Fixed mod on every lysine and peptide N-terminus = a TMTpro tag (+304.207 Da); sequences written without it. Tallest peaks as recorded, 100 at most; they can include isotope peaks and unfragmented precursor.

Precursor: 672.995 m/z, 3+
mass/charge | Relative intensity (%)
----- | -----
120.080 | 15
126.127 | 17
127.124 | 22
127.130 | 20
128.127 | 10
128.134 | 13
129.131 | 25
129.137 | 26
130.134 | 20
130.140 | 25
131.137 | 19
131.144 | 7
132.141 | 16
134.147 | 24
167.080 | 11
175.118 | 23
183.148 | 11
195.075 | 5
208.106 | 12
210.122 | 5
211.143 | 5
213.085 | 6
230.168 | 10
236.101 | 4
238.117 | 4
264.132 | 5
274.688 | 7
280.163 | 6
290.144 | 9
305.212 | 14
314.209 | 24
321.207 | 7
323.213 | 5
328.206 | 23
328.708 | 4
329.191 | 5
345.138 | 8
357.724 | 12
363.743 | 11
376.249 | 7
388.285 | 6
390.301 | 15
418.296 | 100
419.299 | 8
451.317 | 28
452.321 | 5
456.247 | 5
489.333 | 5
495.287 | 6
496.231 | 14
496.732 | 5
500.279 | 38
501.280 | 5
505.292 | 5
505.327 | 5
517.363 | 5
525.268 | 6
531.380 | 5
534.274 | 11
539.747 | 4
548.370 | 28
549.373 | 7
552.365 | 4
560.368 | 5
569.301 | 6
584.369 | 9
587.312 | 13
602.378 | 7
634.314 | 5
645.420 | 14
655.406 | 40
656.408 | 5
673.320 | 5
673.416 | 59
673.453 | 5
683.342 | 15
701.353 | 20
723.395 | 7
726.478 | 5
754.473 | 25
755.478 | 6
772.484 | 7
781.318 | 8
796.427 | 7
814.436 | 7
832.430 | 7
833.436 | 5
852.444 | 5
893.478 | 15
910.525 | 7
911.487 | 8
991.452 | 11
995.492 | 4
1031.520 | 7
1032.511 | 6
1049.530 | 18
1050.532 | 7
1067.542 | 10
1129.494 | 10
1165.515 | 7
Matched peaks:
  175.118 y1 +R
  290.144 y2 +D
  500.279 y4 +PL
  587.312 y5 +S
  701.353 y6 +N
  814.436 y7 +L
  911.487 y8 +P
  456.247 y8 2+
  539.747 y9 2+ +S(ph)
  1165.515 y10 +S
  418.296 b1 +I
  852.444 b5
  569.301 y5-H2O
  683.342 y6-H2O
  796.427 y7-H2O
  893.478 y8-H2O
  1067.542 y10-H3PO4
  534.274 y10-H3PO4 2+
  584.369 b3-H3PO4
  655.406 b4-H3PO4
  754.473 b5-H3PO4
  390.301 a1
  183.148 internal PL-CO
  211.143 internal PL
  305.212 tag ion
  126.127 reporter ion
  127.124 reporter ion
  127.130 reporter ion
  128.127 reporter ion
  128.134 reporter ion
  129.131 reporter ion
  129.137 reporter ion
  130.134 reporter ion
  130.140 reporter ion
  131.137 reporter ion
  131.144 reporter ion
  132.141 reporter ion
  134.147 reporter ion
  419.299 b1 13C
  501.280 y4 13C
  656.408 b4-H3PO4 13C
  755.478 b5-H3PO4 13C
Rank 1: IPS(ph)AVSS(ph)PLNSPLDR
How sure: 75%
Close rivals: IPS(ph)AVSSPLNS(ph)PLDR - 10%

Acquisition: Sample conditions: fraction: 7. The protease used was trypsin. The spectra were recorded with HCD fragmentation.